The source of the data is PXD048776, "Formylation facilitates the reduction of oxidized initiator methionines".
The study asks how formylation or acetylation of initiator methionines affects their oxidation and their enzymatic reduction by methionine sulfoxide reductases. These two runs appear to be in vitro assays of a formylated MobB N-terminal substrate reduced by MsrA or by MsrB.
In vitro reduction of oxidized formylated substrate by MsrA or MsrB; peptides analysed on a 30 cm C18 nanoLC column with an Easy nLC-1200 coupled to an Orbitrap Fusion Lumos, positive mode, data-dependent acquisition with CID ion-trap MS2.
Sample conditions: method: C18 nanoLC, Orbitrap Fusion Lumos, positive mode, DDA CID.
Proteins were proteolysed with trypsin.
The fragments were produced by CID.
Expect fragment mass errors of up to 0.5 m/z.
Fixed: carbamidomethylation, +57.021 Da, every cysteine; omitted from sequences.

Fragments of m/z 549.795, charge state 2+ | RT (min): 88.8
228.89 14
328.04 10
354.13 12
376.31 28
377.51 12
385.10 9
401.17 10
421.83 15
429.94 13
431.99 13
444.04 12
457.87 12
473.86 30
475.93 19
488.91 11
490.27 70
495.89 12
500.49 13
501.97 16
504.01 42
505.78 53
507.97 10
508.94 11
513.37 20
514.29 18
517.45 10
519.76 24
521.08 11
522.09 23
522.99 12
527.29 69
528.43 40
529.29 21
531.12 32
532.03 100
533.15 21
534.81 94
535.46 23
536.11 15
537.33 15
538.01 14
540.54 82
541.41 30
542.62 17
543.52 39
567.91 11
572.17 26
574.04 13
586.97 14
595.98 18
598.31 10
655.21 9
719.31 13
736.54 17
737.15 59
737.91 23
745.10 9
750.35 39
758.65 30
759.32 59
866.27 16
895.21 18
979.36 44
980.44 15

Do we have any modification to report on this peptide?
No, there is none to report.

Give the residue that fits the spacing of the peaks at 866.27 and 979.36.
Gap of 113.09 observed, consistent with residue mass 113.08 for leucine or isoleucine (L/I).

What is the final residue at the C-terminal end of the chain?
It is threonine (T).

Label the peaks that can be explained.
527.29 -> y4; 655.21 -> y5; 444.04 -> b5; 572.17 -> b6; 719.31 -> b7; 866.27 -> b8; 979.36 -> b9; 540.54 -> precursor-H2O^2; 980.44 -> b9 isotope

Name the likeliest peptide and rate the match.
* TVATAQFFIT (98%)

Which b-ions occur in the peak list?
b5, b6, b7, b8 and b9.

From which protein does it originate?
Glucose-1-phosphatase (agp, P19926), residues 117 to 126.